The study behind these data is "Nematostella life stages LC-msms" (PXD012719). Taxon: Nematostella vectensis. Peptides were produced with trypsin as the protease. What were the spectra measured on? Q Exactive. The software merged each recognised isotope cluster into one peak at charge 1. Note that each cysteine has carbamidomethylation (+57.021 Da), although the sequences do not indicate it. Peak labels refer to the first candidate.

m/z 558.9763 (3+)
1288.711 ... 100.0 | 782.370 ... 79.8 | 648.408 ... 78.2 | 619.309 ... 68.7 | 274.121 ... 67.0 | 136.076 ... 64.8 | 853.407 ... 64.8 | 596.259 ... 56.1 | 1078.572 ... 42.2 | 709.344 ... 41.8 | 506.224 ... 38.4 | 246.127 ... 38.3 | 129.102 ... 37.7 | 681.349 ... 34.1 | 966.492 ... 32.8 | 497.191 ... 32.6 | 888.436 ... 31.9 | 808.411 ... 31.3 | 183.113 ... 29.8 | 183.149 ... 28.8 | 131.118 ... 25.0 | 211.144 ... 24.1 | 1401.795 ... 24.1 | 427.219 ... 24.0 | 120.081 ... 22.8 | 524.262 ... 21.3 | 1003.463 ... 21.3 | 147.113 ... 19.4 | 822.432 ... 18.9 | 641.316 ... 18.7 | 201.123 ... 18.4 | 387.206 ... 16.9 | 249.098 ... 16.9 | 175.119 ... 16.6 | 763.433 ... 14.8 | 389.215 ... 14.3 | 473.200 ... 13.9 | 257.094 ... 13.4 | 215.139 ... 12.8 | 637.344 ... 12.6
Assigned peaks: y11 = 1288.711, y5 = 648.408, b2 = 274.121, Y immonium = 136.076, y9 = 1078.572, a2 = 246.127, y1-H2O = 129.102, y12 = 1401.795, int. PLTD = 427.219, y1 = 147.113, int. PLTDVD = 641.316, b3 = 387.206, y6 = 763.433, int. PYK = 389.215
Best hit: ICIPLTDVDPYKLK, probability 0.90
Elemental formula: C77H127N17O22S
Mass error: +0.5 ppm
Cleavages seen: 6 of 13
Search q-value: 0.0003
Measured neutral mass: 1673.907 Da